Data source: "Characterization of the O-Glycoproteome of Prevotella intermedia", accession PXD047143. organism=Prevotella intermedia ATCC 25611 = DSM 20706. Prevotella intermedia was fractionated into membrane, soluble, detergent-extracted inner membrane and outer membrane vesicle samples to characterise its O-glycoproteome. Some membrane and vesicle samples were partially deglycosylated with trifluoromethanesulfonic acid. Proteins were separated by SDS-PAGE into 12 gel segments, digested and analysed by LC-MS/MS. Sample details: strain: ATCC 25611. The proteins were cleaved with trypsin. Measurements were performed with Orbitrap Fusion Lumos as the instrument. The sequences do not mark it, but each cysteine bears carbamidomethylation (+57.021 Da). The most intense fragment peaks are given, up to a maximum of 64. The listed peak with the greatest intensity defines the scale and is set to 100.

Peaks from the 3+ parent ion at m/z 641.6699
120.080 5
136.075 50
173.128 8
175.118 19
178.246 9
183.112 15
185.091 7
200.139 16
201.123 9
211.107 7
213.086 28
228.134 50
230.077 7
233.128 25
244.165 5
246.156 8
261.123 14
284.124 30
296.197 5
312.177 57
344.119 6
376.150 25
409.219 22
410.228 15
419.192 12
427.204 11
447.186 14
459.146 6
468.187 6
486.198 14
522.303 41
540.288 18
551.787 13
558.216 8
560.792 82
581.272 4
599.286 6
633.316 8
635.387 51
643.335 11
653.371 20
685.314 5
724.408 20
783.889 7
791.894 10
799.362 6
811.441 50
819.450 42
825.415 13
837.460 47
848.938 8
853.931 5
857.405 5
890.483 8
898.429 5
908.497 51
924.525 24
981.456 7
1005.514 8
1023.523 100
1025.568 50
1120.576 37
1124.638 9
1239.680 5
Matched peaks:
m/z 175.118: y1
m/z 312.177: y2
m/z 427.204: y3
m/z 540.288: y4
m/z 653.371: y5
m/z 724.408: y6
m/z 811.441: y7
m/z 924.525: y8
m/z 1025.568: y9
m/z 1124.638: y10
m/z 791.894: y14++
m/z 228.134: b2
m/z 685.314: b6
m/z 799.362: b7
m/z 898.429: b8
m/z 211.107: b2-NH3
m/z 981.456: b9-H2O
m/z 200.139: a2
m/z 344.119: internal-NDN
m/z 459.146: internal-DNDN
Rank 1: INIDNDNVTLSAIIDHR (prob. 0.99)
Molecular formula: C81H135N25O29 | Precursor error: +1.1 ppm | Intensity explained: 31% | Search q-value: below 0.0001 | Species: Prevotella intermedia | Neutral mass: 1921.988 Da | Order not fixed by the main ion series: I1-N2, D4-D6